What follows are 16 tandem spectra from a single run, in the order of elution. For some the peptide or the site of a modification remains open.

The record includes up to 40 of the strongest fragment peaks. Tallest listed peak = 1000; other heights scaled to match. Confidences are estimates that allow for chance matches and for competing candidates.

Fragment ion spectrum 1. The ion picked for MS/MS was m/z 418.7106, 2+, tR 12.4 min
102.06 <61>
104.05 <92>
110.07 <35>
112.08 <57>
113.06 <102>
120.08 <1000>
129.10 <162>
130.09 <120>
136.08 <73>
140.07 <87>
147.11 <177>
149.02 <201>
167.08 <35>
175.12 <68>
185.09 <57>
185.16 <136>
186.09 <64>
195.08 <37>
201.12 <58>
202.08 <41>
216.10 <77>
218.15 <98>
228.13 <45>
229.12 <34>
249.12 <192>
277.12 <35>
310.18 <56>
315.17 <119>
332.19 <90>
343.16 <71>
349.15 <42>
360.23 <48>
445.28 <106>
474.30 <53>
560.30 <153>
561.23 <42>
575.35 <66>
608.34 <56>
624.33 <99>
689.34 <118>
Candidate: FEDLNAK - secure
Ions assigned:
ion	m/z
immonium F	120.08
a2	249.12
y1	147.11
y1-H2O	129.10
y5	560.30
y1-NH3	130.09
y3-NH3	315.17
y6	689.34
y4	445.28
y2	218.15
y3	332.19
int. DLN	343.16
immonium E	102.06
y2-NH3	201.12
int. LN	228.13
b2	277.12
int. DL	229.12

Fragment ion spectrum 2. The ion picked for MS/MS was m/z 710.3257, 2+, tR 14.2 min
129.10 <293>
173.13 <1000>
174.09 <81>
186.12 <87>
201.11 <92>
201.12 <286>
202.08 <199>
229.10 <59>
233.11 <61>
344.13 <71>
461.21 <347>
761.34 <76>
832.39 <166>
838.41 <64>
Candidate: TVNSGEADGKPMDV - probable
Ions assigned:
ion	m/z
a2	173.13
y4	461.21
b2	201.12
int. NS	202.08
y8	832.39
int. PM-CO	201.11
int. GK	186.12
int. NS-CO	174.09
y7	761.34
int. PMD	344.13
y2	233.11
int. PM	229.10

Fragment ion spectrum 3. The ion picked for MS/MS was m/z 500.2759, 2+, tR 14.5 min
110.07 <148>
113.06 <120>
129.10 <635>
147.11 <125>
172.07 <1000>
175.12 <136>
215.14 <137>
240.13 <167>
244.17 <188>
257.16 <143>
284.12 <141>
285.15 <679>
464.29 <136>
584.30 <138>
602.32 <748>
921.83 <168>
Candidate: GNLLPGETAK - favoured
Ions assigned:
ion	m/z
b2	172.07
y6	602.32
b3	285.15
y1-H2O	129.10
a3	257.16
int. PGE	284.12
y6-H2O	584.30
y1	147.11

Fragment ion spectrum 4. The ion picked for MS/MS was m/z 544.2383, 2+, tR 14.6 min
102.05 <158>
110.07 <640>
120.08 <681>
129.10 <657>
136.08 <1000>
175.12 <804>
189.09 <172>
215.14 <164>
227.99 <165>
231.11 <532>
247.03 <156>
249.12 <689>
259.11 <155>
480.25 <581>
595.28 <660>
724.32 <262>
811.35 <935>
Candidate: EFSEDAYAR - probable
Ions assigned:
ion	m/z
immonium Y	136.08
y7	811.35
y1	175.12
a2	249.12
immonium F	120.08
y5	595.28
y4	480.25
y6	724.32
a1	102.05
b2-H2O	259.11

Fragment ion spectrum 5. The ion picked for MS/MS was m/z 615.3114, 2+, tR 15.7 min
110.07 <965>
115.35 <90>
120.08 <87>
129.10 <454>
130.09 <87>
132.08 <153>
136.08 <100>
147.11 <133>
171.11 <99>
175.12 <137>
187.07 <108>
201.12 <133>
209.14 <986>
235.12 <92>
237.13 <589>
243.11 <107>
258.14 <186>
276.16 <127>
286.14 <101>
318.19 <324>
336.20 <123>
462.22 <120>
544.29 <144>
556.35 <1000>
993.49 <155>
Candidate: HVVFGEVADEK - probable
Ions assigned:
ion	m/z
a2	209.14
immonium H	110.07
b2	237.13
y1-H2O	129.10
b3-H2O	318.19
y2-H2O	258.14
y9	993.49
y1	147.11
y2	276.16
b3	336.20
y4	462.22
int. GE	187.07
int. VA	171.11
immonium F	120.08
y1-NH3	130.09

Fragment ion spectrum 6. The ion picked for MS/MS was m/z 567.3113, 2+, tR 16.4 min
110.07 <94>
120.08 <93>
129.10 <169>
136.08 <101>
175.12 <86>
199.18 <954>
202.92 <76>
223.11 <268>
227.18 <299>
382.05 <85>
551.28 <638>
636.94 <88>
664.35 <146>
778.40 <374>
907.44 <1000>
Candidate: LIENITTSSR - secure
Ions assigned:
ion	m/z
y8	907.44
a2	199.18
y5	551.28
y7	778.40
b2	227.18
y6	664.35
y1	175.12

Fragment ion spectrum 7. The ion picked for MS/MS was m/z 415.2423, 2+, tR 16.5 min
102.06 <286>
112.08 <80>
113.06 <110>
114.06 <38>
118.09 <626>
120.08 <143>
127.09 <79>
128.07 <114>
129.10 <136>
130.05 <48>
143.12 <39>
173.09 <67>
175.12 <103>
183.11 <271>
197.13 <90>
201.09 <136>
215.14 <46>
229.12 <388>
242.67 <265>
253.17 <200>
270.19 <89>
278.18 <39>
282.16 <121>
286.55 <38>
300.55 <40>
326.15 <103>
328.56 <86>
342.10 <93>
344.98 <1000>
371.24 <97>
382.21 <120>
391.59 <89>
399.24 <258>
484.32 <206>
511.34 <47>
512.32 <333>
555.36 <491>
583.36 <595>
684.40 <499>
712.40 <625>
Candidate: LREIAEV - favoured
Ions assigned:
ion	m/z
y1	118.09
b6	712.40
b5	583.36
a6	684.40
a5	555.36
y2-H2O	229.12
b4	512.32
immonium E	102.06
b3	399.24
a4	484.32
b2-NH3	253.17
int. AE	201.09
b3-NH3	382.21
a3	371.24
b2	270.19
int. AE-CO	173.09

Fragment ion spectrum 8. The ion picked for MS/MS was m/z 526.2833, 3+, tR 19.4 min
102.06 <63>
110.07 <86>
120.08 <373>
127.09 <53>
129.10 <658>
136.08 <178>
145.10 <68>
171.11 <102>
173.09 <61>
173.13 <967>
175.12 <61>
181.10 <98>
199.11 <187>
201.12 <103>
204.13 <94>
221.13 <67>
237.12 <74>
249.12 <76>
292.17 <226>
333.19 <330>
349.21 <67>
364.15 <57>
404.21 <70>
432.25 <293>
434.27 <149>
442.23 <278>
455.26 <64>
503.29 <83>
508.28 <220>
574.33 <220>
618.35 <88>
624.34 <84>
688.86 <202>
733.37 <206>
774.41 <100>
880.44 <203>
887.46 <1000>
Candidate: SLPTYKPTDAAVASR - secure
Ions assigned:
ion	m/z
y9	887.46
a2	173.13
y3	333.19
y4	432.25
int. KPTD	442.23
int. YK	292.17
y6	574.33
y13++	688.86
int. PT	199.11
immonium Y	136.08
b2	201.12
int. AV	171.11
int. PT-H2O	181.10
y5	503.29
y1	175.12

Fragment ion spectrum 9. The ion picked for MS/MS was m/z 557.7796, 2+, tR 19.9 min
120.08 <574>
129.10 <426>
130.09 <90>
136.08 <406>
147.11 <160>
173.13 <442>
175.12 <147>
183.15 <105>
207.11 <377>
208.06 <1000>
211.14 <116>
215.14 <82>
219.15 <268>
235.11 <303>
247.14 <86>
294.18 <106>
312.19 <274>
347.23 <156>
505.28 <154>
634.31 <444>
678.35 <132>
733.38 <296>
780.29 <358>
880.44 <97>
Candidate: AYFVETATGR - probable
Ions assigned:
ion	m/z
immonium F	120.08
y6	634.31
immonium Y	136.08
a2	207.11
b2	235.11
y7	733.38
y5	505.28
y1	175.12
y8	880.44

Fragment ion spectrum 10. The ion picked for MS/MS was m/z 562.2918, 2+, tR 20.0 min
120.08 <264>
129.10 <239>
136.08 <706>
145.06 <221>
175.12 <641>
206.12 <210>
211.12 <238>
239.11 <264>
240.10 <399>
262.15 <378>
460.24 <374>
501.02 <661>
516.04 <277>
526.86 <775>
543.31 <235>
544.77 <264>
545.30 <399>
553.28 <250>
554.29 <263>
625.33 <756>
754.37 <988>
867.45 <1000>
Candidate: QQLESYISR - probable
Ions assigned:
ion	m/z
y7	867.45
y6	754.37
y5	625.33
immonium Y	136.08
y1	175.12
b2-NH3	240.10
y2	262.15
b2-H2O	239.11
p-H2O++	553.28

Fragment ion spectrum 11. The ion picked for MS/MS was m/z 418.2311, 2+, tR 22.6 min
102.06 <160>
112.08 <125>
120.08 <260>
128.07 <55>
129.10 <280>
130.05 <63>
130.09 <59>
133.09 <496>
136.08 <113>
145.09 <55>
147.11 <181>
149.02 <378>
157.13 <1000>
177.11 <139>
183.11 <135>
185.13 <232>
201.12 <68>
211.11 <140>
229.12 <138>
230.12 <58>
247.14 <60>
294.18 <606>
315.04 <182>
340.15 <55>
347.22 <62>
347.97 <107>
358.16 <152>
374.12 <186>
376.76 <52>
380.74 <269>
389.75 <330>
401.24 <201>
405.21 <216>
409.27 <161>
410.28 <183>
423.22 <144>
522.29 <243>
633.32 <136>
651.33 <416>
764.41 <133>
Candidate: ALEVEFK - secure
Ions assigned:
ion	m/z
a2	157.13
y2	294.18
y5	651.33
y1-H2O	129.10
immonium F	120.08
y4	522.29
b2	185.13
y3-H2O	405.21
y1	147.11
immonium E	102.06
int. EVE	358.16
y3	423.22
int. EV-H2O	211.11
int. EV	229.12
y5-H2O	633.32
y6	764.41
int. EV-CO	201.12
y1-NH3	130.09
int. EVE-H2O	340.15

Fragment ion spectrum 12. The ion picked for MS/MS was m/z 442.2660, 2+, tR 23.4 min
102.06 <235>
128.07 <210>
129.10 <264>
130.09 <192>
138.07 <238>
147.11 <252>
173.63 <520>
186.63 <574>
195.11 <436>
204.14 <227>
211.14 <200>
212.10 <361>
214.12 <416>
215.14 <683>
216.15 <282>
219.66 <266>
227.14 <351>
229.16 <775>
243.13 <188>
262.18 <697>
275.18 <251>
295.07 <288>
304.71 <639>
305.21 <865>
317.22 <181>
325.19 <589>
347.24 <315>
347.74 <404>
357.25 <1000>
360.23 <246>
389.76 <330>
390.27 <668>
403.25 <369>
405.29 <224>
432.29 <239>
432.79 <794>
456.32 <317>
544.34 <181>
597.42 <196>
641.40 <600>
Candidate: LEPNLLGK - favoured
Ions assigned:
ion	m/z
a2	215.14
y6	641.40
y1-H2O	129.10
y1	147.11
immonium E	102.06
y2	204.14
y1-NH3	130.09
b2	243.13
y3	317.22
y5	544.34

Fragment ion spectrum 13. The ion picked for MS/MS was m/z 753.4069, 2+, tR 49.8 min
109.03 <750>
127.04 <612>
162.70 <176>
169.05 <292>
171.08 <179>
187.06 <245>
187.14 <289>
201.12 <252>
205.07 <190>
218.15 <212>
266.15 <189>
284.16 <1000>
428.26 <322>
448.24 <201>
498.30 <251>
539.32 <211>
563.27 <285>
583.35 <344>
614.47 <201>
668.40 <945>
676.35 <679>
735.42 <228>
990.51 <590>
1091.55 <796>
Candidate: LSTLTSNLLDTEAK - secure
Ions assigned:
ion	m/z
b3-H2O	284.16
y10	1091.55
y6	676.35
y9	990.51
y5	563.27
b2	201.12
b5-H2O	498.30
y2	218.15
y4	448.24

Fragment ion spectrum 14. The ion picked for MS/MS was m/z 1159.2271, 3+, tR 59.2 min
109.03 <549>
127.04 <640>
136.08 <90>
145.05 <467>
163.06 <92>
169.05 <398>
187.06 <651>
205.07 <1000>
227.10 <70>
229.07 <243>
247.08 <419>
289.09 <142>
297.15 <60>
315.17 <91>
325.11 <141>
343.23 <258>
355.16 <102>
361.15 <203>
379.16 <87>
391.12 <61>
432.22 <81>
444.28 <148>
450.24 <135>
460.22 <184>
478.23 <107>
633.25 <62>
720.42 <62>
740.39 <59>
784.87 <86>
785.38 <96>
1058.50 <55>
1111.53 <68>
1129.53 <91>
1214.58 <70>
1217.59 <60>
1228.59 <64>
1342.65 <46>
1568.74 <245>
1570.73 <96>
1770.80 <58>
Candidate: YGGTVPDSVKAAASSGSAVTTPEQYDSEYLTPVK - probable
Ions assigned:
ion	m/z
y3	343.23
y13	1568.74
b4-H2O	361.15
b5-H2O	460.22
y4	444.28
a5	450.24
b5	478.23
int. PEQ	355.16
y13++ isotope	785.38
int. GGTV	315.17
b12-NH3	1129.53
immonium Y	136.08
b4	379.16
y13++	784.87
y10	1214.58
int. PEQYD	633.25
y6	720.42
b13	1217.59
b11-NH3	1058.50
y11	1342.65

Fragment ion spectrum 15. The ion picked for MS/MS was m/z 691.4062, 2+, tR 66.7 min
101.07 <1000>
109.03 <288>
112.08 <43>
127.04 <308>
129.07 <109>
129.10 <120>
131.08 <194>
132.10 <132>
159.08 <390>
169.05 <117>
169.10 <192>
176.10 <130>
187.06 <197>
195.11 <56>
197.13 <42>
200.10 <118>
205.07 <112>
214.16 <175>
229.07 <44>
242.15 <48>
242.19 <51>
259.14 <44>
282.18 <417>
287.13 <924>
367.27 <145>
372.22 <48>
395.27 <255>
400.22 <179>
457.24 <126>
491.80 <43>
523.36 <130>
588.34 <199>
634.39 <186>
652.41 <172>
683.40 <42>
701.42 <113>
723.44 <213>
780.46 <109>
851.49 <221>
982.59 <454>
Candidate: SAQLPALLKEAGAL - probable
Ions assigned:
ion	m/z
immonium Q	101.07
b3	287.13
y10	982.59
int. LPA	282.18
b2	159.08
int. LPAL	395.27
y6	588.34
a2	131.08
b4	400.22
int. PALLKE	652.41
y1	132.10
int. PALLK	523.36
int. AGA	200.10
y7	701.42
y3-H2O	242.15
a4	372.22
a3	259.14
y10++	491.80
y7-H2O	683.40

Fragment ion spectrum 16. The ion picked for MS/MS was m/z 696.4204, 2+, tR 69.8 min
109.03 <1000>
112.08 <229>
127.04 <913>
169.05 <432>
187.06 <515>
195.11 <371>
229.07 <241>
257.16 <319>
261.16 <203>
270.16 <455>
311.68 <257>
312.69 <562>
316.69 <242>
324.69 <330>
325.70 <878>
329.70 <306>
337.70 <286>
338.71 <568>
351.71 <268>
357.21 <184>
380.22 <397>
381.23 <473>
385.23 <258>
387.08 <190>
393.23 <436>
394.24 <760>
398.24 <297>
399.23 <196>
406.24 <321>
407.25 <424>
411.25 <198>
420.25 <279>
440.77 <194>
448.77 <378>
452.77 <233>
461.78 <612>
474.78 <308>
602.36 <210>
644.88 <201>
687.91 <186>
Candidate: no reliable match

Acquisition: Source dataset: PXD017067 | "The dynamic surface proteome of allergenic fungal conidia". Digest: trypsin. The mass spectrometer used for acquisition was Q Exactive.